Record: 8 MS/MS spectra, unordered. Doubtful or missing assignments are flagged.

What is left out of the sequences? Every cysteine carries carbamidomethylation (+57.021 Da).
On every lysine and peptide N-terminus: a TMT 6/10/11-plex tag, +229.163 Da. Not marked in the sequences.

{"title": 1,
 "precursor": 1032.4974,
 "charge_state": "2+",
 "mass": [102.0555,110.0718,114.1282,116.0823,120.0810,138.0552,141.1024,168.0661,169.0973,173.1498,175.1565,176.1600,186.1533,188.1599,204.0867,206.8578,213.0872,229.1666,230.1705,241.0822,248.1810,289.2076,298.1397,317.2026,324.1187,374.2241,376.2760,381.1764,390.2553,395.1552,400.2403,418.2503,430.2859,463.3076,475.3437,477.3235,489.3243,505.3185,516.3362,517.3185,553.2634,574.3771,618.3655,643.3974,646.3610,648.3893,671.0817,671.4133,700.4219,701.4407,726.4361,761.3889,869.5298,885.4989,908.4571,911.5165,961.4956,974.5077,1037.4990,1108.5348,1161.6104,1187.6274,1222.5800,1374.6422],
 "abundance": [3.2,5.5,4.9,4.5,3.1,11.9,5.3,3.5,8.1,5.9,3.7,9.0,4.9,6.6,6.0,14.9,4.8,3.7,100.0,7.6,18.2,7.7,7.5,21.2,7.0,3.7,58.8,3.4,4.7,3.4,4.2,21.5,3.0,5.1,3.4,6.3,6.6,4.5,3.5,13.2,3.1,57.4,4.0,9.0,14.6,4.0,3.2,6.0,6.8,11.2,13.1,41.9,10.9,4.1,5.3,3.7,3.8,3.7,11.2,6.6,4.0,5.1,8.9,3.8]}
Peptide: STVEDFEANTS(+79.97)PTK
Probability: 95%
Modifications: phosphorylation on S11
Calculated mass: 2062.9866 Da
Fragment assignments: 102.06 (Imm-E), 120.08 (Imm-F), 230.17 (tag ion), 289.21 (a1+), 317.20 (b1+), 376.28 (y1+), 390.26 (a2+), 400.24 (b2-H2O+), 418.25 (b2+), 477.32 (y2+), 489.32 (a3+), 517.32 (b3+), 574.38 (y3+), 618.37 (a4+), 643.40 (y4-H3PO4+), 646.36 (b4+), 761.39 (b5+), 908.46 (b6+), 1037.50 (b7+), 1108.53 (b8+), 1222.58 (b9+)

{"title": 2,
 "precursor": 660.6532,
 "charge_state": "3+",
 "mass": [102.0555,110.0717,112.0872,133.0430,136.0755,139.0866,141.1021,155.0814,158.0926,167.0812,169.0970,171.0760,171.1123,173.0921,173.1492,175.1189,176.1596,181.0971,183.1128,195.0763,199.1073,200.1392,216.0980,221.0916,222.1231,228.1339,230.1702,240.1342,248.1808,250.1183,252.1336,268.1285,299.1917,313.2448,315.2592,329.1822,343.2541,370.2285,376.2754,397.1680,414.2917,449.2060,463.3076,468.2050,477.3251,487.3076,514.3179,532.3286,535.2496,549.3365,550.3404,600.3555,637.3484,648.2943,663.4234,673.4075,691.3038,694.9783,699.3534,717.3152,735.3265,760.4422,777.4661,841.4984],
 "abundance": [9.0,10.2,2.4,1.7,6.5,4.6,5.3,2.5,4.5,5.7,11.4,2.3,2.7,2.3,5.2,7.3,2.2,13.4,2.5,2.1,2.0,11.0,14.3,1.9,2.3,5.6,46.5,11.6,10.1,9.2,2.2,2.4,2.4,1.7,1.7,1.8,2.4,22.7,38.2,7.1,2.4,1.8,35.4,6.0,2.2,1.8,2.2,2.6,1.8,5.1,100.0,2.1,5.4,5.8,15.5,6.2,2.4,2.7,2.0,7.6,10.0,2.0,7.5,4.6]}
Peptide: S(+79.97)APTS(+79.97)PTATNISSK
Probability: 70%
Could also be: S(+79.97)APT(+79.97)SPTATNISSK [25%]
These differ only in where the modification sits.
Fragment assignments for the first candidate: 141.10 (internal-AP-CO), 155.08 (internal-TA-H2O), 169.10 (internal-AP), 171.11 (internal-PT-CO), 173.09 (internal-TA), 181.10 (internal-PT-H2O), 199.11 (internal-PT), 200.14 (internal-NI-CO), 216.10 (internal-TN), 228.13 (internal-NI), 230.17 (tag ion), 329.18 (internal-TNI), 370.23 (b2-H3PO4+), 376.28 (y1+), 397.17 (b1+), 463.31 (y2+), 468.21 (b2+), 532.33 (y3-H2O+), 550.34 (y3+), 648.29 (b4-H2O+), 663.42 (y4+), 699.35 (y11-H2O++), 735.33 (b5-H3PO4+), 760.44 (y5-NH3+), 777.47 (y5+)

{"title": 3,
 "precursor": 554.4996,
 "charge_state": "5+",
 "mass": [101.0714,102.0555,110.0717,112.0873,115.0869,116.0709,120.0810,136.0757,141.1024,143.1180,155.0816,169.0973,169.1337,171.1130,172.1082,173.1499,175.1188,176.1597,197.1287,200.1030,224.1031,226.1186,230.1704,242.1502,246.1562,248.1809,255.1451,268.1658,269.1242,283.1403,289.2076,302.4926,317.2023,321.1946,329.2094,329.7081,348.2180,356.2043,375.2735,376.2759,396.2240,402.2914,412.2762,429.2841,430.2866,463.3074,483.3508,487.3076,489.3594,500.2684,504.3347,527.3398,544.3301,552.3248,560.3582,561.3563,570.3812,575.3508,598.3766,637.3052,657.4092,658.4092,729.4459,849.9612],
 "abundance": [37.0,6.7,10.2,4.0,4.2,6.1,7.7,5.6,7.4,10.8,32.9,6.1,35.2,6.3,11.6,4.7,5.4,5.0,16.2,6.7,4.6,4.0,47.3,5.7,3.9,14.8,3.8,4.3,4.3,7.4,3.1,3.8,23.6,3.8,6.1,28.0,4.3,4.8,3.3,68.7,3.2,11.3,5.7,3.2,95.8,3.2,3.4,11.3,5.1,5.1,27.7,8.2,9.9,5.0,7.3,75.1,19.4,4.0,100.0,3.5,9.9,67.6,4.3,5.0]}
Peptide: SLPAPVAQRPDS(+79.97)PGGGLQAPGQK isolated at M+2
Probability: 98%
Modifications: phosphorylation on S12
Calculated mass: 2765.4631 Da
Fragment assignments: 101.07 (Imm-Q), 112.09 (Imm-R-NH3), 141.10 (internal-PA-CO), 143.12 (internal-VA-CO), 155.08 (internal-PG), 169.10 (internal-PA), 169.13 (internal-PV-CO), 171.11 (internal-VA), 172.11 (internal-AQ-CO), 197.13 (internal-PV), 200.10 (internal-AQ), 226.12 (internal-APG), 230.17 (tag ion), 242.15 (internal-LQ), 268.17 (internal-APV), 269.12 (internal-PGGG), 283.14 (internal-PGQ), 289.21 (a1+), 317.20 (b1+), 321.19 (y4-NH3++), 329.71 (y4++), 356.20 (internal-AQR), 376.28 (y1+), 396.22 (internal-PVAQ), 402.29 (a2+), 412.28 (b2-H2O+), 430.29 (b2+), 487.31 (y2-NH3+), 504.33 (y2+), 527.34 (b3+), 544.33 (y3-NH3+), 552.32 (internal-PVAQR), 561.36 (y3+), 570.38 (a4+), 575.35 (b9++), 598.38 (b4+), 658.41 (y4+), 729.45 (y5+), 849.96 (b16-H3PO4++)

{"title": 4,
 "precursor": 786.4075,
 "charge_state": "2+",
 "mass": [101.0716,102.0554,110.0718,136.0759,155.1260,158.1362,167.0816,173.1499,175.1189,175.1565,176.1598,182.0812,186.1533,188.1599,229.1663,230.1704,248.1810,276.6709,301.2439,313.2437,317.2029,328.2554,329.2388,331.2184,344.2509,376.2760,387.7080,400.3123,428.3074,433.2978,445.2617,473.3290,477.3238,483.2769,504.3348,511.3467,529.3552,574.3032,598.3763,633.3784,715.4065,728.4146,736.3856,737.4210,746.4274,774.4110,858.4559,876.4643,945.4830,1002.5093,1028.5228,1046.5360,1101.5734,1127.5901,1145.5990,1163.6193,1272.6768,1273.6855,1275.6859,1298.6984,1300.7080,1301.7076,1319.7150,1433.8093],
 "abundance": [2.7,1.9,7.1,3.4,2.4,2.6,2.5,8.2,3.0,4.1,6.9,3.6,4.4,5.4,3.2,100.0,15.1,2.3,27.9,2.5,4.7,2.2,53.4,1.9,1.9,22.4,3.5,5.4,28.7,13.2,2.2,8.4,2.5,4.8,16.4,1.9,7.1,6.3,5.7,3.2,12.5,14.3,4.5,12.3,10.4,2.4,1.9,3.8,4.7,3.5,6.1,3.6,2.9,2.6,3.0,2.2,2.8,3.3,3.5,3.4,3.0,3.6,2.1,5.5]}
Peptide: VVTS(+79.97)ENEAGK
Probability: 99%
Modifications: phosphorylation on S4
Calculated mass: 1570.8009 Da
Fragment assignments: 102.06 (Imm-E), 230.17 (tag ion), 301.24 (a1+), 329.24 (b1+), 376.28 (y1+), 400.31 (a2+), 428.31 (b2+), 433.30 (y2+), 504.33 (y3+), 511.35 (b3-H2O+), 529.36 (b3+), 598.38 (b4-H3PO4+), 633.38 (y4+), 737.42 (p-H3PO4++), 858.46 (y6-H2O+), 876.46 (y6+), 945.48 (y7-H3PO4+), 1046.54 (y8-H3PO4+), 1145.60 (y9-H3PO4+)

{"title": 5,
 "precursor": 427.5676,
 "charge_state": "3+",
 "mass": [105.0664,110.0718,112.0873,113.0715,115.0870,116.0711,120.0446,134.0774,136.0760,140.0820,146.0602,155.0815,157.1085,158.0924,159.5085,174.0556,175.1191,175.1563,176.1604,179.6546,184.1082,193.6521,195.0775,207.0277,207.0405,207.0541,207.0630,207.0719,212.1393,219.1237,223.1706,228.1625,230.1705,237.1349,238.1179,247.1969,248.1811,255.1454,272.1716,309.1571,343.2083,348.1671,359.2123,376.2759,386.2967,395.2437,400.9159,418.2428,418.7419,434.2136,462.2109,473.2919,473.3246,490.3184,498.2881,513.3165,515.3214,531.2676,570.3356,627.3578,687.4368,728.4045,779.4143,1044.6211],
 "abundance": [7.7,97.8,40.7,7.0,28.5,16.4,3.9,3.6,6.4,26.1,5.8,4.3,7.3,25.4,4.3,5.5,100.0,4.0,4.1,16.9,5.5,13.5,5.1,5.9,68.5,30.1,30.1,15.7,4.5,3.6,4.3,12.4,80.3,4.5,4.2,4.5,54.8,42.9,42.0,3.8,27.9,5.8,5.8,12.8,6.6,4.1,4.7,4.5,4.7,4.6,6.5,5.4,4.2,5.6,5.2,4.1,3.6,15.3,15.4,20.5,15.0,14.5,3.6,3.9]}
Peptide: RS(+79.97)TQRAPR
Probability: 50%
Could also be: RST(+79.97)QRAPR [35%]; S(+79.97)RGRPSRR [10%]
Fragment assignments for the first candidate: 112.09 (Imm-R-NH3), 157.11 (y1-H2O+), 158.09 (y1-NH3+), 175.12 (y1+), 230.17 (tag ion), 255.15 (y2-NH3+), 272.17 (y2+), 343.21 (y3+), 627.36 (y5+), 728.40 (y6+)

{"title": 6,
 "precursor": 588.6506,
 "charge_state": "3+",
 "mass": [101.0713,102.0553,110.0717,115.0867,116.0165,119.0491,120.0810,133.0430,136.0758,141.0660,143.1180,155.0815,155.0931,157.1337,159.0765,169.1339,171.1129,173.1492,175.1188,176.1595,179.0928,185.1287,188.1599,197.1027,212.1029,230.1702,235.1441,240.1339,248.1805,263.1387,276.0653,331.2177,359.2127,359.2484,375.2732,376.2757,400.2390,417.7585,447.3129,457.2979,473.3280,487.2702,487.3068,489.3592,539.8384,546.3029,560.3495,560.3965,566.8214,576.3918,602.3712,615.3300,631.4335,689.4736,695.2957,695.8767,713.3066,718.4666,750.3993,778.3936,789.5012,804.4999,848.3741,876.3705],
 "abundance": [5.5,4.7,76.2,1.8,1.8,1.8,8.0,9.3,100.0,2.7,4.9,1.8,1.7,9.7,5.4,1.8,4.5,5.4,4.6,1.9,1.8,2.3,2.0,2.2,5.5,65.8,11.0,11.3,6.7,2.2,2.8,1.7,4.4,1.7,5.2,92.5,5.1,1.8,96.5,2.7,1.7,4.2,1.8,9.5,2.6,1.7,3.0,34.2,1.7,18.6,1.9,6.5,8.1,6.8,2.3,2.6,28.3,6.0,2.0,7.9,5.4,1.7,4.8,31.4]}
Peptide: TS(+79.97)SQYVASAIAK
Probability: 85%
Could also be: TSS(+79.97)QYVASAIAK [15%]
These differ only in where the modification sits.
Modifications: phosphorylation on S2
Calculated mass: 1762.9272 Da
Fragment assignments for the first candidate: 101.07 (Imm-Q), 136.08 (Imm-Y), 141.07 (internal-AS-H2O), 143.12 (internal-VA-CO), 157.13 (internal-AI-CO), 159.08 (internal-AS), 171.11 (internal-VA), 185.13 (internal-AI), 230.17 (tag ion), 235.14 (internal-YV-CO), 263.14 (internal-YV), 331.22 (b1+), 359.25 (y1-NH3+), 376.28 (y1+), 400.24 (b2-H3PO4+), 447.31 (y2+), 487.27 (b3-H3PO4+), 560.40 (y3+), 615.33 (b4-H3PO4+), 631.43 (y4+), 695.30 (b4-H2O+), 713.31 (b4+), 718.47 (y5+), 778.39 (b5-H3PO4+), 789.50 (y6+), 848.37 (a5+), 876.37 (b5+)

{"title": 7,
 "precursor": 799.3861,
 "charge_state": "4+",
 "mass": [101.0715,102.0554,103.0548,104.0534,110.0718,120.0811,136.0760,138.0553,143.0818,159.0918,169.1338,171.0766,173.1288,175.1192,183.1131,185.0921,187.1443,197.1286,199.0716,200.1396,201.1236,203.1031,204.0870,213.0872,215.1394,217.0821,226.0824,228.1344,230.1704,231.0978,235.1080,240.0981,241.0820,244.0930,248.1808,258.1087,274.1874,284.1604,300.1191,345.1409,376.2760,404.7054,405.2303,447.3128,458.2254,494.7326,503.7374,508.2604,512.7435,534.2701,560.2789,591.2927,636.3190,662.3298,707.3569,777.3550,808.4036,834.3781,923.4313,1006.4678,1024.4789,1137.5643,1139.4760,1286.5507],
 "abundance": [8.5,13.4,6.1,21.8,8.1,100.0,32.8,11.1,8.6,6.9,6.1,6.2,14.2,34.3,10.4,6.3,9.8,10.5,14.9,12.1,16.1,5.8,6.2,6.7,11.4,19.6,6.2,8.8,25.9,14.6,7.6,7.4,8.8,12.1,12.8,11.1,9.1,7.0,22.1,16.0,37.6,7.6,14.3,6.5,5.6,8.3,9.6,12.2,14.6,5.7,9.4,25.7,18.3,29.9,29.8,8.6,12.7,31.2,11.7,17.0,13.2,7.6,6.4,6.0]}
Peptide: YDQATDTILTVTENIFSSMGDAGEMVR isolated at M+1
Probability: 98%
Modifications: only the fixed ones
Calculated mass: 3192.5158 Da
Fragment assignments: 101.07 (Imm-Q), 102.06 (Imm-E), 104.05 (Imm-M), 120.08 (Imm-F), 136.08 (Imm-Y), 173.13 (internal-TV-CO), 175.12 (y1+), 183.11 (internal-TV-H2O), 187.14 (internal-TI-CO), 197.13 (internal-TI-H2O), 199.07 (internal-TD-H2O), 200.14 (internal-NI-CO), 201.12 (internal-TV), 203.10 (internal-TE-CO), 213.09 (internal-TE-H2O), 215.14 (internal-TI), 217.08 (internal-TD), 228.13 (internal-NI), 230.17 (tag ion), 231.10 (internal-TE), 235.11 (internal-FS), 240.10 (internal-AGE-H2O), 244.09 (internal-DQ), 258.11 (internal-AGE), 274.19 (y2+), 345.14 (internal-TEN), 405.23 (y3+), 458.23 (internal-TENI), 508.26 (b2+), 534.27 (y4+), 591.29 (y5+), 636.32 (b3+), 662.33 (y6+), 707.36 (b4+), 777.36 (y7+), 808.40 (b5+), 834.38 (y8+), 923.43 (b6+), 1006.47 (b7-H2O+), 1024.48 (b7+), 1137.56 (b8+), 1139.48 (y11+), 1286.55 (y12+)

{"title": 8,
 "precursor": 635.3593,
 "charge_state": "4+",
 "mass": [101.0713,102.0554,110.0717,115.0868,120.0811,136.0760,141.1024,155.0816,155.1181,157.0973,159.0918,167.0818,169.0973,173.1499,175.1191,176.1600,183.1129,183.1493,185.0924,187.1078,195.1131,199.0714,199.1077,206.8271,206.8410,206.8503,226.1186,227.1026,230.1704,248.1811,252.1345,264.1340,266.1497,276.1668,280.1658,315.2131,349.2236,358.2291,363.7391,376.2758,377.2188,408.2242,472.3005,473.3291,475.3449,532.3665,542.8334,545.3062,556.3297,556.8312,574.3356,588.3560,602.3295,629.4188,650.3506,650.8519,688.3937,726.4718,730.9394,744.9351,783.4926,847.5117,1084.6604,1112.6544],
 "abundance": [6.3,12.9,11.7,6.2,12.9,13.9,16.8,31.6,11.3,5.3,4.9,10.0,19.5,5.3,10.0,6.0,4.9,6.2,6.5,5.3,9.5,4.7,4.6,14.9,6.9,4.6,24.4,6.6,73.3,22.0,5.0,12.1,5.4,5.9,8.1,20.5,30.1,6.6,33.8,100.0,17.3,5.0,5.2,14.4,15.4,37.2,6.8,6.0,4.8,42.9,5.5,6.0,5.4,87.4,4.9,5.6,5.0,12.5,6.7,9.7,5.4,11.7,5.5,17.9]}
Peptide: MEKPPAPPS(+79.97)LPAGPPGVK isolated at M+1
Probability: 99%
Modifications: phosphorylation on S9
Calculated mass: 2536.4097 Da
Fragment assignments: 102.06 (Imm-E), 141.10 (internal-PA-CO), 155.08 (internal-GP), 157.10 (internal-GV), 169.10 (internal-PA), 195.11 (internal-PP), 226.12 (internal-PAG), 230.17 (tag ion), 252.13 (internal-GPP), 266.15 (internal-PPA), 315.21 (y4++), 363.74 (y5++), 376.28 (y1+), 475.34 (y2+), 532.37 (y3+), 556.83 (b6++), 629.42 (y4+), 688.39 (b9-H3PO4++), 726.47 (y5+), 744.94 (b10-H3PO4++), 783.49 (y6+), 847.51 (b3+), 1084.66 (a6+), 1112.65 (b6+)

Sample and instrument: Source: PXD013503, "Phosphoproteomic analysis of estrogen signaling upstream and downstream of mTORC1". Sample from Homo sapiens. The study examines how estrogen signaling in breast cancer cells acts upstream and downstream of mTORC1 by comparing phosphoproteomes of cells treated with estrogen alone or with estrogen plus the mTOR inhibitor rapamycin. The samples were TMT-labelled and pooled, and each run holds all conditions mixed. Instrument for these spectra: Q Exactive.